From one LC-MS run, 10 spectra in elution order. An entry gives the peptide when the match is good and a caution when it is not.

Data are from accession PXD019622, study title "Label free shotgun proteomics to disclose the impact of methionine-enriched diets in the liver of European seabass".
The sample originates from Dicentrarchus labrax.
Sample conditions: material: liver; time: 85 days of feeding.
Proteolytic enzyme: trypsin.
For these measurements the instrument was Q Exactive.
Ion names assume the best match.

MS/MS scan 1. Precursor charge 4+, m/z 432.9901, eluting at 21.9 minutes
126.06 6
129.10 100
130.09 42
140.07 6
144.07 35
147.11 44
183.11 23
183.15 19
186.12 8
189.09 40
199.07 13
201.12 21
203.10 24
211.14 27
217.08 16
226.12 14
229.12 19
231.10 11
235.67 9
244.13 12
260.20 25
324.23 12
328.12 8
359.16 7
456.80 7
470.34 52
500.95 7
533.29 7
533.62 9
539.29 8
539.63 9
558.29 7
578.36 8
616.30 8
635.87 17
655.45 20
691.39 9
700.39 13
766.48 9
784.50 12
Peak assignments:
- 147.11: y1 +K
- 260.20: y2 +L
- 470.34: y4 +PL
- 235.67: y4²⁺
- 655.45: y6 +GK
- 784.50: y7 +E
- 456.80: y8²⁺ +K
- 578.36: y10²⁺ +KD
- 635.87: y11²⁺ +D
- 700.39: y12²⁺ +E
- 500.95: y13³⁺ +T
- 539.29: y14³⁺ +D
- 229.12: b2 +LD
- 129.10: y1-H2O
- 130.09: y1-NH3
- 766.48: y7-H2O
- 691.39: y12-H2O²⁺
- 201.12: a2
- 183.15: int PL-CO
- 186.12: int GK
- 189.09: int DT-CO
- 199.07: int DT-H2O
- 203.10: int TE-CO
- 211.14: int PL
- 217.08: int DT
- 231.10: int TE
- 244.13: int DK
- 324.23: int PLL
- 359.16: int DKD
- 539.63: y14³⁺ iso1
Match: LDTEDKDKEGKPLLK [99%]

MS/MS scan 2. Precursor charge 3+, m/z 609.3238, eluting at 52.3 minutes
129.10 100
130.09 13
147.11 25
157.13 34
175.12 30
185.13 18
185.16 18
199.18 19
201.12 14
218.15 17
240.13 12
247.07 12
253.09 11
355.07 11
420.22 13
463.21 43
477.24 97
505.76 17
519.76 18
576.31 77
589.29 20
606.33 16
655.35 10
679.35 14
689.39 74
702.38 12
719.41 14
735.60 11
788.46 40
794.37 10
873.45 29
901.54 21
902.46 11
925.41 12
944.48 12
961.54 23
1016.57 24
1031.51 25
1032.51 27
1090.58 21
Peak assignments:
- 175.12: y1 +R
- 420.22: y4 +GST
- 477.24: y5 +G
- 576.31: y6 +V
- 689.39: y7 +L
- 788.46: y8 +V
- 901.54: y9 +I
- 1016.57: y10 +D
- 247.07: b2 +MD
- 925.41: b8
- 463.21: b8²⁺
- 519.76: b9²⁺ +I
- 253.09: int HD
Match: MDKGQIHDIVLVGGSTR [99%]

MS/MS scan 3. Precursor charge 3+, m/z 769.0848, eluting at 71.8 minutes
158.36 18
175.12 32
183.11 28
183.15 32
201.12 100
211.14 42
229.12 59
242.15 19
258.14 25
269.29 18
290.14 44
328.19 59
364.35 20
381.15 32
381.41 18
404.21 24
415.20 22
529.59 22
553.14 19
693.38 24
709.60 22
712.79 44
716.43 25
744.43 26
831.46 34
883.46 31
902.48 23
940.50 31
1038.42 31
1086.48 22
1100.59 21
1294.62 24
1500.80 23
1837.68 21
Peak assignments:
- 716.43: y6
- 831.46: y7 +D
- 693.38: y12²⁺
- 1500.80: y13 +D
- 883.46: y15²⁺ +HQ
- 229.12: b2 +EV
- 328.19: b3 +V
- 258.14: y2-NH3
- 902.48: b8-H2O
- 201.12: a2
- 381.15: int HQD
Match: EVVVIHQDPESLKDIQSLQK [90%]

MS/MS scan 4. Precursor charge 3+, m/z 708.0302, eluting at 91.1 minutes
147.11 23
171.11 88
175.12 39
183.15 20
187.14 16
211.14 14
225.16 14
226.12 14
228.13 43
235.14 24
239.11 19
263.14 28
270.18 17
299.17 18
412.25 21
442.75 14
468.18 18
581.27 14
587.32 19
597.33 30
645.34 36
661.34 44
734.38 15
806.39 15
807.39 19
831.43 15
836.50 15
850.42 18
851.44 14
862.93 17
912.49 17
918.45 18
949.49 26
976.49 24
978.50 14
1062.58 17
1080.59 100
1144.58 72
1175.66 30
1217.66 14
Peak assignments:
- 175.12: y1 +R
- 645.34: y5
- 976.49: y8 +M[+15.9949]AI
- 1144.58: y10 +PA
- 806.39: y14²⁺
- 862.93: y15²⁺ +L
- 171.11: b2 +VA
- 270.18: b3 +V
- 978.50: b9
- 912.49: y8-CH4SO
- 1080.59: y10-CH4SO
- 918.45: y16-NH3²⁺
- 299.17: int AVQ
- 412.25: int AVQL
- 468.18: int NDTH
Match: VAVQLNDTHPAM[+15.9949]AIPELMR [70%] or VAVQLNDTHPAMAIPELM[+15.9949]R [20%]

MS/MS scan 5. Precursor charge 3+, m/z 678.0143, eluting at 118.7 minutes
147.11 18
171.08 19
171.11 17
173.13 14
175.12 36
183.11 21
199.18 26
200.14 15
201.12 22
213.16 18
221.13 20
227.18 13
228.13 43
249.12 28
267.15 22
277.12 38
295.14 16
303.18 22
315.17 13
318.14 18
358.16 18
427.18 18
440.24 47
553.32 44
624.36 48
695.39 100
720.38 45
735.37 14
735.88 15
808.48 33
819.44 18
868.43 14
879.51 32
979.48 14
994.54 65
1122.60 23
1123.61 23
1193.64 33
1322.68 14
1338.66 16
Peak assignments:
- 175.12: y1 +R
- 303.18: y2 +Q
- 440.24: y3 +H
- 553.32: y4 +I
- 624.36: y5 +A
- 695.39: y6 +A
- 808.48: y7 +L
- 879.51: y8 +A
- 994.54: y9 +D
- 1122.60: y10 +Q
- 1193.64: y11 +A
- 1322.68: y12 +E
- 735.37: y13²⁺ +F
- 228.13: b3 +GGL
- 315.17: b4 +S
- 200.14: a3
- 171.11: int GL
- 173.13: int LS-CO
- 183.11: int LS-H2O
- 201.12: int LS
- 221.13: int TF-CO
- 249.12: int TF
- 267.15: int FF-CO
- 277.12: int FE
- 295.14: int FF
- 735.88: y13²⁺ iso1
- 1123.61: y10 iso1
Match: GGLSTFFEAQDALAAIHQR [99%]

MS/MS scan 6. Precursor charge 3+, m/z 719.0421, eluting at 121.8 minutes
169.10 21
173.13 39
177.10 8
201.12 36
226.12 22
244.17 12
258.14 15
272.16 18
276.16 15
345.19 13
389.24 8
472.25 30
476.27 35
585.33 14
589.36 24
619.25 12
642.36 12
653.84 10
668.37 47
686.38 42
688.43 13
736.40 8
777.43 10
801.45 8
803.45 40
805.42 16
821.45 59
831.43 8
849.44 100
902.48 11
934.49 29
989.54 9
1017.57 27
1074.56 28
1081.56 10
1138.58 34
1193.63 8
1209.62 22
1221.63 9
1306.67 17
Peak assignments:
- 276.16: y2 +EK
- 389.24: y3 +I
- 476.27: y4 +S
- 589.36: y5 +I
- 688.43: y6 +V
- 803.45: y7 +D
- 934.49: y8 +M
- 1081.56: y9 +F
- 1138.58: y10 +G
- 1209.62: y11 +A
- 1306.67: y12 +P
- 653.84: y12²⁺
- 472.25: b4
- 585.33: b5 +I
- 686.38: b6 +T
- 849.44: b7 +Y
- 1074.56: b10 +PAG
- 1221.63: b11 +F
- 258.14: y2-H2O
- 668.37: b6-H2O
- 831.43: b7-H2O
- 821.45: a7
- 1193.63: a11
- 169.10: int PA
- 173.13: int IS-CO
- 201.12: int IS
- 226.12: int PAG
- 619.25: int PAGFMD
Match: VRTDITYPAGFMDVISIEK [99%]

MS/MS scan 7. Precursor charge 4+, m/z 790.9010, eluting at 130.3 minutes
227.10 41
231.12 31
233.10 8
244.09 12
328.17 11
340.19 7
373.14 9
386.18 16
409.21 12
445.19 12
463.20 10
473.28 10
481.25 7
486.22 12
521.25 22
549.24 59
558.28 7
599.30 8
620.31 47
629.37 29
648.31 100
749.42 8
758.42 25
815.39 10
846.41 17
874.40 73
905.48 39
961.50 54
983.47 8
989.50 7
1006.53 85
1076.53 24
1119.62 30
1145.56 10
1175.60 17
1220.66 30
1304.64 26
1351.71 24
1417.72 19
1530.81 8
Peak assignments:
- 749.42: y6
- 961.50: y8 +PD
- 481.25: y8²⁺
- 1076.53: y9 +D
- 1175.60: y10 +V
- 1304.64: y11 +E
- 1417.72: y12 +I
- 1530.81: y13 +L
- 386.18: b3 +RDN
- 549.24: b4 +Y
- 648.31: b5 +V
- 874.40: b7 +PE
- 1145.56: b10 +ISA
- 521.25: a4
- 620.31: a5
- 846.41: a7
- 227.10: int PE
- 244.09: int DQ
- 340.19: int PEI
- 373.14: int DQE
- 486.22: int LDQE
Match: RDNYVPEISALDQELIEVDPDTKEMLK [90%]

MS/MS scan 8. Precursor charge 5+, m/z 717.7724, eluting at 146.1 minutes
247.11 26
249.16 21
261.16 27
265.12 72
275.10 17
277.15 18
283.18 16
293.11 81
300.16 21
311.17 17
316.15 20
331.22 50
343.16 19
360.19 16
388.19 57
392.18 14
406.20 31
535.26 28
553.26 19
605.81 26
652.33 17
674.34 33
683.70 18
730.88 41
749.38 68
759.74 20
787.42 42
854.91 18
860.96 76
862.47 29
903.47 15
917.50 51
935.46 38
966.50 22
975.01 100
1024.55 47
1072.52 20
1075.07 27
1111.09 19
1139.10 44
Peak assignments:
- 331.22: y2 +RR
- 605.81: y10²⁺
- 674.34: y11²⁺ +H
- 730.88: y12²⁺ +L
- 787.42: y13²⁺ +I
- 860.96: y14²⁺ +F
- 917.50: y15²⁺ +L
- 975.01: y16²⁺ +D
- 1024.55: y17²⁺ +V
- 1075.07: y18²⁺ +T
- 1139.10: y20²⁺ +GA
- 759.74: y20³⁺
- 293.11: b2 +EY
- 406.20: b3 +I
- 553.26: b4 +F
- 652.33: b5 +V
- 966.50: b8 +SNI
- 275.10: b2-H2O
- 388.19: b3-H2O
- 535.26: b4-H2O
- 265.12: a2
- 249.16: int YI-CO
- 261.16: int IF
- 277.15: int YI
- 316.15: int TVD
- 343.16: int NID
Match: EYIFVSNIDNLGATVDLFILHHLMSQPADRR [99%]

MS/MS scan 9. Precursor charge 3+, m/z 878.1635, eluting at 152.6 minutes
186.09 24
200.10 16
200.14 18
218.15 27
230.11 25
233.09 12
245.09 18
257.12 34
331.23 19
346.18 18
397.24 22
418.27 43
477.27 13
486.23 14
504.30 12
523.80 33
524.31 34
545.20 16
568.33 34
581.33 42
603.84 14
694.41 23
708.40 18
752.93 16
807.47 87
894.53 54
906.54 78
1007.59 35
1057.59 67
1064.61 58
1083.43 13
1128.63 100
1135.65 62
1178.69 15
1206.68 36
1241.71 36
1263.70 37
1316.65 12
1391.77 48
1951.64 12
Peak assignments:
- 218.15: y2 +AK
- 331.23: y3 +I
- 418.27: y4 +S
- 581.33: y5 +Y
- 694.41: y6 +L
- 894.53: y8 +SL
- 1057.59: y9 +Y
- 1128.63: y10 +A
- 1241.71: y11 +I
- 708.40: b6
- 807.47: b7 +V
- 906.54: b8 +V
- 1007.59: b9 +T
- 504.30: b9²⁺
- 1064.61: b10 +G
- 1135.65: b11 +A
- 568.33: b11²⁺
- 1206.68: b12 +A
- 603.84: b12²⁺
- 1263.70: b13 +G
- 1391.77: b14 +Q
- 752.93: b15²⁺ +I
- 200.14: y2-H2O
- 523.80: b10-H2O²⁺
- 1178.69: a12
- 186.09: int GQ
- 200.10: int GAA
- 230.11: int TGA
- 257.12: int AGQ
- 477.27: int YSLL
- 524.31: b10-H2O²⁺ iso1
Match: [+42.0106]-AEPIRVVVTGAAGQIAYSLLYSIAK [99%]

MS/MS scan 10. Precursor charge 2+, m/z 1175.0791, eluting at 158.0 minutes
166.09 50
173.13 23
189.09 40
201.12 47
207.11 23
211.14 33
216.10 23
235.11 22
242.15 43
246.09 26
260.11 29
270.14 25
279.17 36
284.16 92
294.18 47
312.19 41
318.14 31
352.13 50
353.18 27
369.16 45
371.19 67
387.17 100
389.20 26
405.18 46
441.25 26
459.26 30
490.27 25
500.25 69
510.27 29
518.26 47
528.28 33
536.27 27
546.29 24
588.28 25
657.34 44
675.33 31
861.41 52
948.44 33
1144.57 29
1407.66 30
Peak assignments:
- 166.09: y1 +F
- 279.17: y2 +L
- 189.09: b2 +TS
- 389.20: b4 +IS
- 536.27: b5 +F
- 284.16: b3-H2O
- 371.19: b4-H2O
- 518.26: b5-H2O
- 242.15: int AGL
- 260.11: int MAG
- 294.18: int PLT-H2O
- 312.19: int PLT
- 459.26: int FPLT
- 546.29: int PLTFS
- 675.33: int PLTFSE
Match: TSISFPLTFSEWSLTNMAGLF [90%]